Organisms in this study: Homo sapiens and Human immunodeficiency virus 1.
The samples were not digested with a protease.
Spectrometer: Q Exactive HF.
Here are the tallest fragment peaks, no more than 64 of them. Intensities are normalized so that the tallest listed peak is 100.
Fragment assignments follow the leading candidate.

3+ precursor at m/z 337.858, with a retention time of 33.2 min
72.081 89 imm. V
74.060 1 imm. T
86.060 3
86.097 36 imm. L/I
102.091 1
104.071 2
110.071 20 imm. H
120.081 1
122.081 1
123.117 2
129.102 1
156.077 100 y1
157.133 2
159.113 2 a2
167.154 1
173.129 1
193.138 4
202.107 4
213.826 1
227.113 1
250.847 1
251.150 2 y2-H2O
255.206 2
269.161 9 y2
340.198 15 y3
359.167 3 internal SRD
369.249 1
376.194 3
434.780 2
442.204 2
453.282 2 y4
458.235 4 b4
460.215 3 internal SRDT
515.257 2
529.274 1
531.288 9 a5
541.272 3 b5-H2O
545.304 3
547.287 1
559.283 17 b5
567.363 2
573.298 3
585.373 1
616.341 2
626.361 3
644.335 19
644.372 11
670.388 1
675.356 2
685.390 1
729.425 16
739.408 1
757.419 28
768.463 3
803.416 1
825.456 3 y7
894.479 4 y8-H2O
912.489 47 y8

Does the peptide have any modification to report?
No, none.

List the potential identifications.
VSRDTIAIH (0.99)

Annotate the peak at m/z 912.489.
m/z: 912.489 | Ion: y8 | Description: the last 8 residues (SRDTIAIH), charge 1+

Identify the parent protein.
Testis-expressed protein 2 (TEX2, Q8IWB9, Homo sapiens), residues 29 to 37.

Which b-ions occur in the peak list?
b4 and b5.

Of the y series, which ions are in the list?
y1, y2, y3, y4, y7 and y8.